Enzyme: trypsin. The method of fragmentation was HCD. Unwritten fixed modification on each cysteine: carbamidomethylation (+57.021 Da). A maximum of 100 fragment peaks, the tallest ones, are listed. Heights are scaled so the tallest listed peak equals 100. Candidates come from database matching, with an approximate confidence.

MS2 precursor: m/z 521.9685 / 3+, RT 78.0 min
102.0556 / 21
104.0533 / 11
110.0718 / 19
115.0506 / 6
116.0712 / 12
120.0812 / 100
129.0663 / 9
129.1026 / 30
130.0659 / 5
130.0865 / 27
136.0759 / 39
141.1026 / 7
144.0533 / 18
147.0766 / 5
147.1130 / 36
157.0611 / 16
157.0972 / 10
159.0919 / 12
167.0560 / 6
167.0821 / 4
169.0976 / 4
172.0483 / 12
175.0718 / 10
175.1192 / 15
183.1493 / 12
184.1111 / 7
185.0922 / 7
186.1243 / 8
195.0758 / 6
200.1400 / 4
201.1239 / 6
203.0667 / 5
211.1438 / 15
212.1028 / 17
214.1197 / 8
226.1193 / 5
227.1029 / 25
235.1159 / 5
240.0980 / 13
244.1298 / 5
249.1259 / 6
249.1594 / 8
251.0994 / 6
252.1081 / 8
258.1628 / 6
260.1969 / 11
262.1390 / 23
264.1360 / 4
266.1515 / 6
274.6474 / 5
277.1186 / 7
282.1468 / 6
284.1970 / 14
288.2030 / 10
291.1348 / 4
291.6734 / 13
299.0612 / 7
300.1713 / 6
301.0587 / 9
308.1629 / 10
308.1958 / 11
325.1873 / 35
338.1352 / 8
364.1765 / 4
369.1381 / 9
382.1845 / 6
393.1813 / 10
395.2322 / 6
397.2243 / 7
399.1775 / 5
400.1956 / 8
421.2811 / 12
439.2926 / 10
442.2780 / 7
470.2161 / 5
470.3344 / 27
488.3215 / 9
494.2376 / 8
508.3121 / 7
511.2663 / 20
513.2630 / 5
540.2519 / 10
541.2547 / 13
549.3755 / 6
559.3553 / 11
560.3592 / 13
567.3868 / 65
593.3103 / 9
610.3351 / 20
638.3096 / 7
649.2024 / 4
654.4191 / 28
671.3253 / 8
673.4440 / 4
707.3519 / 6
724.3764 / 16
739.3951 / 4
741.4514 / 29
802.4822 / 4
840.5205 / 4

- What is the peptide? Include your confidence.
  NPIWVNVSSPPLLK
Confidence: confident

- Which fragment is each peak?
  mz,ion
129.10,y1-H2O
130.09,y1-NH3
147.11,y1
159.09,imm W
195.08,b2-NH3
212.10,b2
260.20,y2
264.14,internal SPP-H2O
282.15,internal SPP
284.20,y5^2
308.16,b3-NH3
308.20,internal PPL
325.19,b3
395.23,internal SPPL
397.22,internal PIW
400.20,internal WVN
421.28,internal PPLL
470.33,y4
494.24,b4-NH3
511.27,b4
567.39,y5
593.31,b5-NH3
610.34,b5
654.42,y6
707.35,b6-NH3
724.38,b6
741.45,y7
840.52,y8

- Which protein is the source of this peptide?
  Aldo-keto reductase family 1 member D1 (AKR1D1, P51857), residues 227 to 240.

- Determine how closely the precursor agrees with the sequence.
  m/z calculated: 521.9680. Resulting error: +1.0 ppm.

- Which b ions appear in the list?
  b2, b3, b4, b5 and b6.

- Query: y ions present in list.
  y1, y2, y4, y5, y6, y7 and y8.